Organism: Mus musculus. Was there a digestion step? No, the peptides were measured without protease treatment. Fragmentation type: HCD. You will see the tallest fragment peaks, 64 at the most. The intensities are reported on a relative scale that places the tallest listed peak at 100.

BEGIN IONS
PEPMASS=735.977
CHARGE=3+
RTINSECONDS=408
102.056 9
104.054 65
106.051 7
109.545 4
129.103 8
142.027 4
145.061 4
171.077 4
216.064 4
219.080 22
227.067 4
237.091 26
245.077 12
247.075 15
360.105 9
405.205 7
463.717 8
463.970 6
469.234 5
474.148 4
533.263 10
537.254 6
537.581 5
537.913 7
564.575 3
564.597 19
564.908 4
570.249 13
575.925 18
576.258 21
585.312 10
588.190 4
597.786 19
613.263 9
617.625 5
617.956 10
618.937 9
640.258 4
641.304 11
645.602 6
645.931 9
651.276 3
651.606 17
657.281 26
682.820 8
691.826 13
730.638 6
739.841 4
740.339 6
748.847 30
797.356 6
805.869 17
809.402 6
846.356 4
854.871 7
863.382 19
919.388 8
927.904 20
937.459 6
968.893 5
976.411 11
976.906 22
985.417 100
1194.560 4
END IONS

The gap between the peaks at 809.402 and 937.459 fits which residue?
With a residue mass of 128.059, glutamine (Q) matches the gap of 128.057.

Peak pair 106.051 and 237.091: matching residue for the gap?
The residue matching the gap of 131.040 is methionine (M), residue mass 131.040.

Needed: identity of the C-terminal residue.
That is serine (S).

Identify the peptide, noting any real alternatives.
NRAKDSHQQESTNNDEDMS
Confidence in the match: almost certain, 99%

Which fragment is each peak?
ion	m/z
immonium E	102.056
immonium M	104.054
y1	106.051
y2-H2O	219.080
internal DE-H2O	227.067
y2	237.091
internal DE	245.077
internal DM	247.075
internal DED	360.105
b7++	405.205
b8++	469.234
internal NDED	474.148
b9++	533.263
b5	585.312
b10++	597.786
b11++	641.304
y17+++	645.931
b12-H2O++	682.820
b12++	691.826
b13-H2O++	739.841
b13-NH3++	740.339
b13++	748.847
b14-NH3++	797.356
b14++	805.869
b7	809.402
b15-NH3++	854.871
b15++	863.382
b16-NH3++	919.388
b16++	927.904
b8	937.459
b17-H2O++	976.411
b17-NH3++	976.906
b17++	985.417
b10	1194.560